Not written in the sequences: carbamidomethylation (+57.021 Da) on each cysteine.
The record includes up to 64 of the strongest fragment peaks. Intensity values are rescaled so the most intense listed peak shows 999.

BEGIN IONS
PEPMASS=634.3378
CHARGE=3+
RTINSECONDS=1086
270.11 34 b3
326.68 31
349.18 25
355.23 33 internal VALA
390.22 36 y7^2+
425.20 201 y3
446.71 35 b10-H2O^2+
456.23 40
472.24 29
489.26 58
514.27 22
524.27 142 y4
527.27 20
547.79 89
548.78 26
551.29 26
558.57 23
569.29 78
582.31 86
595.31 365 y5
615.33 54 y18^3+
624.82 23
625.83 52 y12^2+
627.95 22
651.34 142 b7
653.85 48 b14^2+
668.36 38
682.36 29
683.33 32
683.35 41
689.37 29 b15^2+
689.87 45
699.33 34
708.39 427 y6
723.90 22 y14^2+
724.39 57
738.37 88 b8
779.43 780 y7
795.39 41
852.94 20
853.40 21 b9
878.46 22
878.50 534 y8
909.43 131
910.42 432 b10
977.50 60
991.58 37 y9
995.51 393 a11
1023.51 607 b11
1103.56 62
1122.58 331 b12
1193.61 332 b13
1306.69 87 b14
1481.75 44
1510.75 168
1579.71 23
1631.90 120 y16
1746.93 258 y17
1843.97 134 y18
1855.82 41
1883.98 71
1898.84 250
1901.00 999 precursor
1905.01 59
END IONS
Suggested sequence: GPDGKPVSN[Deamidated]GIVALAVYDK (firm, 99%)
PTMs: deamidation on N9
Chemical formula: C85H137N21O28
Calculated monoisotopic mass: 1899.9942 Da
Mass error: -1.4 ppm
Explained intensity: 78%
Protein: Alpha-2-macroglobulin domain protein (Amuc_1565, B2ULJ9)
Taxon: Akkermansia muciniphila
Observed mass: 1899.992 Da
Residues whose order the peaks leave open: G4-K5, P6-V7, Y17-K19

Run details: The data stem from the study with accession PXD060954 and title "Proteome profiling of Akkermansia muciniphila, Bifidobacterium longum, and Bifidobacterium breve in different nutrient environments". Sample origin: Akkermansia muciniphila ATCC BAA-835. The sample: strain: ATCC BAA-835; treatment: monoculture; medium: BHI base medium; material: cell pellet; time: 24 h. Digestion protease: trypsin. Run on timsTOF Pro.